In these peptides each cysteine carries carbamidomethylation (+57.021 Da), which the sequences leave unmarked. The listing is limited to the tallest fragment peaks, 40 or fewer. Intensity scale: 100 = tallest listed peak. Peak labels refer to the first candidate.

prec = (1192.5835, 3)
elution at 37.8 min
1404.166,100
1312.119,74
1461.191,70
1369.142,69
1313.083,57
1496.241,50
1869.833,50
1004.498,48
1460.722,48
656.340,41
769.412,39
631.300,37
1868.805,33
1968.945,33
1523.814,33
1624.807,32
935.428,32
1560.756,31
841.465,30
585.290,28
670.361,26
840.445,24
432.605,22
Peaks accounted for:
631.300: y(5)
1004.498: y(8)
1868.805: y(17)
1312.119: y(25)^2
1404.166: y(27)^2
1460.722: y(28)^2
1496.241: y(29)^2
585.290: b(7)
656.340: b(8)
769.412: b(9)
840.445: b(10)
Ranking:
* AVSAGAQAIALGDADVVVVGGMESMSNAPYISHTMR	0.60

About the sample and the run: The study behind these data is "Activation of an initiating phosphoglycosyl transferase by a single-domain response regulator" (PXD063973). Species sampled: Myxococcus xanthus DK 1622. Recorded for this sample: strain: DK1622 background; material: cells. The protease used was trypsin. The mass spectrometer used was Orbitrap Exploris 480, with HCD as the fragmentation method.